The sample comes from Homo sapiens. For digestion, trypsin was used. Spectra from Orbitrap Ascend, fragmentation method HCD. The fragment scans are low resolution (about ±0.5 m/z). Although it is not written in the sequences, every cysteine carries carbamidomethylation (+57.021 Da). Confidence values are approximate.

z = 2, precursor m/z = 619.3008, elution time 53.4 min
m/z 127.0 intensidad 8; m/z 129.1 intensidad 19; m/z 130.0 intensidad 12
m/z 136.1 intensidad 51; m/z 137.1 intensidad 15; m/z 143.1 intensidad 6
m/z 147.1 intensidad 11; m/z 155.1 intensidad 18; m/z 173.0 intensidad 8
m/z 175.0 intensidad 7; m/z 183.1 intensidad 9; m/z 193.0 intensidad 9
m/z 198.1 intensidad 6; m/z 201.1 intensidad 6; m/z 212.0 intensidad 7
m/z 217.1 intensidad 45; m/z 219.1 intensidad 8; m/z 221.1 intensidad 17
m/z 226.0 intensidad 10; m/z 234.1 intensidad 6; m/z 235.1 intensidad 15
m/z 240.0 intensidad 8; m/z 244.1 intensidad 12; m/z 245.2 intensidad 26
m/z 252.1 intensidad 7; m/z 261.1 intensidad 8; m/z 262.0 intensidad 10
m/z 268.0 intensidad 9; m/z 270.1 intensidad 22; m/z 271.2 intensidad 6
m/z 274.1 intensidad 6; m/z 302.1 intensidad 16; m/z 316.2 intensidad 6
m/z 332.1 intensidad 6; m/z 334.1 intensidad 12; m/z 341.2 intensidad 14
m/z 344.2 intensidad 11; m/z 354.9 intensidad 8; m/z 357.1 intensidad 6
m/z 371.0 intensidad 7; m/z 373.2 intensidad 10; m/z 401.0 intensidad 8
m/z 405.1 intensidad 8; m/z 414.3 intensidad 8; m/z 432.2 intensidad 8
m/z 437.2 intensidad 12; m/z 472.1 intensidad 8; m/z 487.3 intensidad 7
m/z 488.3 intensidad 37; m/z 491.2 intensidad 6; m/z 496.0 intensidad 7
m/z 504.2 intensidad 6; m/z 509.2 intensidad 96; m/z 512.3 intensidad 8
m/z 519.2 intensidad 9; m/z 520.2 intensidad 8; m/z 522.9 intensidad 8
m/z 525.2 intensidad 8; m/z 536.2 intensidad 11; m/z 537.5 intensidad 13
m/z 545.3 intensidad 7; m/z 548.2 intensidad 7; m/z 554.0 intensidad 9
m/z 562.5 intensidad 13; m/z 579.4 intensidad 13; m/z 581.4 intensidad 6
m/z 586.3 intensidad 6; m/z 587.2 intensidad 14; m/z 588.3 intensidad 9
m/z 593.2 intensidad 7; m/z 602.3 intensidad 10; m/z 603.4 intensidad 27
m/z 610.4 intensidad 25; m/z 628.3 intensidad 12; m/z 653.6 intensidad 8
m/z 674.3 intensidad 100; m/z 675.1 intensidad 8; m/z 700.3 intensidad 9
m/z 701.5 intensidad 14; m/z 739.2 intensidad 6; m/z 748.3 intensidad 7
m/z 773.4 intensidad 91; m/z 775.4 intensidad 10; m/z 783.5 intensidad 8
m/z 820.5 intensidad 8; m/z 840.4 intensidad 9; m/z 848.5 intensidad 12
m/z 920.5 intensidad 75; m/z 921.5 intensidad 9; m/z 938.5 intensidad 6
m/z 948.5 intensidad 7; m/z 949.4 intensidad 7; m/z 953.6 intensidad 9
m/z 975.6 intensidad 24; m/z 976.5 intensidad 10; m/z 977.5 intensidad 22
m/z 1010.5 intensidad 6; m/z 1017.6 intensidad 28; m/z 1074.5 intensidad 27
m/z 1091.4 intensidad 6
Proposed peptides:
  YGPFVADFADK(+8) (0.99)
Elemental formula: C53[13C]6H80N10[15N]2O17
Theoretical neutral mass: 1236.5906 Da
Precursor error: -2.9 ppm
Bonds covered: 10 of 10
Protein match: ATP synthase peripheral stalk subunit b, mitochondrial (ATP5PB, P24539)
Position in protein: 116-126
Taxon: Homo sapiens
Residues whose order the peaks leave open: none
Assignments:
155.1 → y1
221.1 → b2
252.1 → y2-H2O
270.1 → y2
302.1 → y5++
341.2 → y3
437.2 → a4
488.3 → y4
509.2 → y9++
586.3 → y5-NH3
603.4 → y5
610.4 → parent-H2O++
674.3 → y6
773.4 → y7
920.5 → y8
921.5 → y8 isotope
1017.6 → y9
1074.5 → y10